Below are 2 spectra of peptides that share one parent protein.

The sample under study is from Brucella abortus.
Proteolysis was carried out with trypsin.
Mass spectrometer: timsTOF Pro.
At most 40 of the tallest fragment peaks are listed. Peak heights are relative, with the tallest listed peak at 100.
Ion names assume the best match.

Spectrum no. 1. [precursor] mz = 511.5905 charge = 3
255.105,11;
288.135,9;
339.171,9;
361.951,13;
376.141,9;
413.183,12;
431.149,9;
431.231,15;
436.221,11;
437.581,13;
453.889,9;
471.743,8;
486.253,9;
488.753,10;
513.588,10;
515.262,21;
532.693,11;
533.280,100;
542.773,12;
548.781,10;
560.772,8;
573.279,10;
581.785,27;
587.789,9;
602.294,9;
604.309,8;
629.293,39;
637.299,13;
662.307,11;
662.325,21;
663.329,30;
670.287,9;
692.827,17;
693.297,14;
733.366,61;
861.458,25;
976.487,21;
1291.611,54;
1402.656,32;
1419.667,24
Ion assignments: 533.280 (y4), 662.325 (y5), 733.366 (y6), 861.458 (y7), 431.231 (y7²⁺), 976.487 (y8), 488.753 (y8²⁺), 581.785 (y9²⁺), 1291.611 (y10), 1419.667 (y11), 436.221 (b7²⁺), 573.279 (y9-NH3²⁺), 637.299 (y10-H2O²⁺), 1402.656 (y11-NH3)
Match: LQEWDKAEPNFR
Chance of being right: 0.99

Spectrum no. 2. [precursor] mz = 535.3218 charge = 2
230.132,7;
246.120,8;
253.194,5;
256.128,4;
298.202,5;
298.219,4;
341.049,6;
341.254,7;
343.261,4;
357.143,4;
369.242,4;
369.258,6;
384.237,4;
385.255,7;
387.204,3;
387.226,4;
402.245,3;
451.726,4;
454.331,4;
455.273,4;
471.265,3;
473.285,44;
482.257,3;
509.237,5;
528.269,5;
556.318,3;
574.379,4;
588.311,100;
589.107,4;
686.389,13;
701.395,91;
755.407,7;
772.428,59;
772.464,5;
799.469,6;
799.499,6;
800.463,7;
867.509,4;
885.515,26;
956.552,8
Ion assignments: 402.245 (y3), 473.285 (y4), 588.311 (y5), 701.395 (y6), 772.428 (y7), 885.515 (y8), 956.552 (y9), 384.237 (y3-H2O), 455.273 (y4-H2O), 755.407 (y7-NH3), 867.509 (y8-H2O)
Match: LALAIDAINR
Chance of being right: 0.99

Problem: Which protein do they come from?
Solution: TPR domain protein (BruAb1_0425, Q57EW3).

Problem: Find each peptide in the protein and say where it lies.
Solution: LALAIDAINR (118-127), LQEWDKAEPNFR (437-448).

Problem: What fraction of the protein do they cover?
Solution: Coverage by residue: 22 of 621 (4%).